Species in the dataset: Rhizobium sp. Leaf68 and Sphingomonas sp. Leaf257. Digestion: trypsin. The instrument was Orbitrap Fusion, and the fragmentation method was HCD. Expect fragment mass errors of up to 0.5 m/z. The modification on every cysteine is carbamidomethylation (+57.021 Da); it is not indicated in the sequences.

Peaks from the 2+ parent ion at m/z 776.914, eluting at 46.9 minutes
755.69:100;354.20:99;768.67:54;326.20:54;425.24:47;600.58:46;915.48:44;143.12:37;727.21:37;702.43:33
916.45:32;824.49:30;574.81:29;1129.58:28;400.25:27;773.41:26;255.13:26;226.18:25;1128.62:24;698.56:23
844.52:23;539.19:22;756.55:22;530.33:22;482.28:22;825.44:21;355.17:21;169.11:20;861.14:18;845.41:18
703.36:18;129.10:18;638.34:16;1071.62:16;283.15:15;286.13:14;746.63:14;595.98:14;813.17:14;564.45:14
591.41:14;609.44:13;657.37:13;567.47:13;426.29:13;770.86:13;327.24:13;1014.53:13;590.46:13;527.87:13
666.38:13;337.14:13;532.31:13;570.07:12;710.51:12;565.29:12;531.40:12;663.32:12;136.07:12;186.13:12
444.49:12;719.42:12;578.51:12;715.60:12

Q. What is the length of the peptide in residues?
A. The peptide is 17 residues long.

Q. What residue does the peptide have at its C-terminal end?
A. Lysine (K)

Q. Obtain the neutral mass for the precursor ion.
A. Result 1551.813 Da; calc: (m/z − 1.00728) × 2.

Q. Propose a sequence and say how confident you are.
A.
* [+43.0058]-GGPVAGGVAAAGDRLNK, 0.90

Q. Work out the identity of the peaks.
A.
354.20,b4
326.20,a4
425.24,b5
600.58,y13++
915.48,y9
727.21,y16++
702.43,y6
916.45,y9 13C
773.41,y7
255.13,b3
1128.62,y12
698.56,y15++
844.52,y8
539.19,b7
530.33,y4
482.28,b6
355.17,b4 13C
703.36,y6 13C
129.10,y1-H2O
638.34,b8
1071.62,y11
426.29,b5 13C
1014.53,y10

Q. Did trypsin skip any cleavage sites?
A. Uncut after R14; total 1.